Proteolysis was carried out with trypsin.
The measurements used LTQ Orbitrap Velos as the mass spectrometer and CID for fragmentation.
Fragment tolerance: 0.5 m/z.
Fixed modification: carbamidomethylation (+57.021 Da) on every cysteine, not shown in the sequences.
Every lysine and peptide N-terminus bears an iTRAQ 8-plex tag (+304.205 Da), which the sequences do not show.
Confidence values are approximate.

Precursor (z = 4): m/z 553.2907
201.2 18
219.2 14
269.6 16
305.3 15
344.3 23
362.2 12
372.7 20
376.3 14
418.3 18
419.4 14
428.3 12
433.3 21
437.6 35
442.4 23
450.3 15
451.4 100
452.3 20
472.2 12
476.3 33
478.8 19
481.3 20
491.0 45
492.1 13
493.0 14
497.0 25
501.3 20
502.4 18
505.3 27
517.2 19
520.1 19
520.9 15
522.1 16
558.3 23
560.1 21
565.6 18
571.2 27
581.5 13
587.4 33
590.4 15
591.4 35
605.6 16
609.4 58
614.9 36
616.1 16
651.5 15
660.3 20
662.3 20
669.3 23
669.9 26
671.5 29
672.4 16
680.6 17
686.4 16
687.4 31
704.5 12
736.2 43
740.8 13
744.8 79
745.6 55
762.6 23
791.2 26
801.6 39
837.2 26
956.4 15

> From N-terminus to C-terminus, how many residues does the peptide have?
It has 17 residues.

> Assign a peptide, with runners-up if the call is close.
GGGGPGGEQETQELASK (very strong, 99%)

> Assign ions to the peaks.
451.4 -> y1 +K | 609.4 -> y3 +AS | 305.3 -> y3^2 | 605.6 -> y8^2 | 762.6 -> y11^2 +GEQ | 791.2 -> y12^2 +G | 362.2 -> b1 +G | 476.3 -> b3 +GG | 687.4 -> b6 +GPG | 437.6 -> b8^2 +GE | 501.3 -> b9^2 +Q | 680.6 -> b12^2 +ETQ | 744.8 -> b13^2 +E | 801.6 -> b14^2 +L | 837.2 -> b15^2 +A | 591.4 -> y3-H2O | 704.5 -> y4-H2O | 428.3 -> b8-H2O^2 | 671.5 -> b12-H2O^2 | 736.2 -> b13-H2O^2 | 505.3 -> a4 | 452.3 -> y1 iso1

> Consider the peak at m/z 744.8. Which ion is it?
The ion b13^2 gives the peak at m/z 744.8; it corresponds to the first 13 residues (GGGGPGGEQETQE), charge 2+.

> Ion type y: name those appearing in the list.
y1, y3, y8, y11 and y12.

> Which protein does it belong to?
Transcriptional regulator protein Pur-beta (Purb, Q68A21, Rattus norvegicus), residues 24 to 40; number of other genes with the same peptide: 1.

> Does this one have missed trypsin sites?
It has none.